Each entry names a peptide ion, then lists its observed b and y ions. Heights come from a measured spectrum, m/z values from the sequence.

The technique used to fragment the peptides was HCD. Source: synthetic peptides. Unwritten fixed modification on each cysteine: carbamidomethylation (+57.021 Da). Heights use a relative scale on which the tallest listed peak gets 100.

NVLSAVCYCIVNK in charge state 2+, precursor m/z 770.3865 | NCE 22
147.11	10	y1
214.12	69	b2
261.16	24	y2
327.20	44	b3
360.22	15	y3
414.23	14	b4
473.31	5	y4
485.27	5	b5
584.34	23	b6
633.34	13	y5
663.83	47	y11²⁺
796.40	20	y6
956.43	63	y7
1055.50	62	y8
1126.54	45	y9
1180.55	5	b10
1213.57	100	y10
1279.62	10	b11
1326.65	64	y11

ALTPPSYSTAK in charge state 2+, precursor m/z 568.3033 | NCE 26
185.13	20	b2
286.18	20	b3
377.19	5	y7²⁺
425.72	100	y8²⁺
476.24	38	y9²⁺
656.33	1	y6
753.38	21	y7
850.43	50	y8
951.48	13	y9

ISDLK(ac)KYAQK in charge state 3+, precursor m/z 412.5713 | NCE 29
147.11	20	y1
201.12	13	b2
275.17	5	y2
316.15	5	b3
346.21	11	y3
404.24	12	y6²⁺
460.78	33	y7²⁺
509.27	22	y4
518.30	21	y8²⁺
561.81	100	y9²⁺
637.37	29	y5
807.47	23	y6
920.56	5	y7

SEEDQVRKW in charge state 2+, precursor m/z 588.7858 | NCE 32
205.10	12	y1
217.08	100	b2
333.19	13	y2
346.12	13	b3
358.71	6	y5²⁺
416.23	12	y6²⁺
461.15	11	b4
480.75	43	y7²⁺
486.74	4	b8²⁺
489.29	36	y3
545.27	19	y8²⁺
588.36	34	y4
688.28	2	b6
716.42	45	y5
831.45	58	y6
844.38	9	b7
960.49	78	y7
972.47	14	b8
1089.53	2	y8

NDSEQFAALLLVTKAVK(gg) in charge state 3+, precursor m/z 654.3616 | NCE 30
230.08	40	b2
261.16	58	y1
317.11	7	b3
360.22	20	y2
380.24	2	y6²⁺
431.26	18	y3
436.78	4	y7²⁺
446.15	6	b4
493.32	4	y8²⁺
549.87	2	y9²⁺
559.36	22	y4
574.21	6	b5
660.40	78	y5
694.44	3	y12²⁺
721.28	11	b6
759.47	100	y6
792.32	9	b7
801.43	2	b15²⁺
863.35	38	b8
866.50	4	y15²⁺
872.56	77	y7
924.02	6	y16²⁺
976.44	34	b9
985.64	31	y8
1089.52	16	b10
1098.72	10	y9
1169.76	8	y10
1202.61	3	b11
1240.80	4	y11

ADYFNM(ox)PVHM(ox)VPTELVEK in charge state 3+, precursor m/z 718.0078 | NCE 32
147.11	36	y1
187.07	41	b2
276.16	38	y2
350.13	47	b3
375.22	23	y3
408.23	8	y7²⁺
488.31	16	y4
497.20	5	b4
599.81	30	y10²⁺
611.25	5	b5
617.35	6	y5
697.87	55	y12²⁺
718.40	100	y6
771.39	23	y13²⁺
815.45	70	y7
828.41	58	y14²⁺
889.40	3	b15²⁺
901.94	45	y15²⁺
914.52	14	y8
983.48	14	y16²⁺
1040.99	5	y17²⁺
1061.55	15	y9
1198.61	15	y10
1394.73	12	y12

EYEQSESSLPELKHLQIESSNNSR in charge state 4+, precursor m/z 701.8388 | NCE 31
175.12	3	y1
293.11	6	b2
490.24	1	y4
577.27	3	y5
584.64	18	y15³⁺
642.82	6	y11²⁺
651.34	1	y17³⁺
664.30	15	y6
680.36	5	y18³⁺
706.87	5	y12²⁺
723.37	2	y19³⁺
752.38	7	y20³⁺
763.41	8	y13²⁺
793.34	13	y7
795.07	1	y21³⁺
827.93	4	y14²⁺
838.08	3	y22³⁺
876.46	100	y15²⁺
906.43	11	y8
933.00	7	y16²⁺
976.51	8	y17²⁺
1020.03	11	y18²⁺
1034.49	10	y9
1084.55	4	y19²⁺
1128.07	6	y20²⁺
1147.57	7	y10
1284.63	9	y11